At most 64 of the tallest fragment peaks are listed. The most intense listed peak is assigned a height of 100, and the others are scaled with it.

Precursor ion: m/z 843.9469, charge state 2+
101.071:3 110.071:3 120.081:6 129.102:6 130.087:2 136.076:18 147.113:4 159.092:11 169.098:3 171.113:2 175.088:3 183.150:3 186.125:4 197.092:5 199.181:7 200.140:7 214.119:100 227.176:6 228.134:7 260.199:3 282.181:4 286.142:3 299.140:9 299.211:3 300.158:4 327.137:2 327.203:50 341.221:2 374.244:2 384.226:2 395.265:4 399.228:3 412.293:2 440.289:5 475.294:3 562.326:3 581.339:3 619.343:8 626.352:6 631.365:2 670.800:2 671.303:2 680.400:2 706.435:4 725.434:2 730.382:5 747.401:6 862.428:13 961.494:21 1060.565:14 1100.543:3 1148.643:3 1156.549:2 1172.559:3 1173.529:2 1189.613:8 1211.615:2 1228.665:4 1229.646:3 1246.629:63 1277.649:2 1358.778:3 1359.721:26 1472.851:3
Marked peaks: 101.07 immonium Q, 129.10 y(1)-H2O, 130.09 y(1)-NH3, 147.11 y(1), 171.11 int. IG, 186.13 a(2), 197.09 b(2)-NH3, 199.18 int. II-CO, 200.14 int. NI-CO, 214.12 b(2), 227.18 int. II, 228.13 int. NI, 260.20 y(2), 286.14 int. GEV, 299.21 a(3), 300.16 int. IGE, 327.20 b(3), 341.22 int. NII, 374.24 y(3), 412.29 a(4), 440.29 b(4), 475.29 y(4), 562.33 y(5), 619.34 y(6), 626.35 b(6), 730.38 y(7)-NH3, 747.40 y(7), 862.43 y(8), 961.49 y(9), 1060.57 y(10), 1189.61 y(11), 1211.62 b(12), 1246.63 y(12), 1359.72 y(13)
Ranking:
* VNIIGEVVDQGSTNLK picked at isotope +1 - fairly confident
Chemical formula: C72H124N20O26
Theoretical neutral mass: 1684.8996 Da
Intensity explained: 77%
Bond coverage: 14 of 15
Neutral mass: 1685.879 Da (M+1 peak)
Residues the ladder does not order: V1-N2

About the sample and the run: The sample was obtained from Homo sapiens. Cleaved with trypsin. Fragmentation | HCD.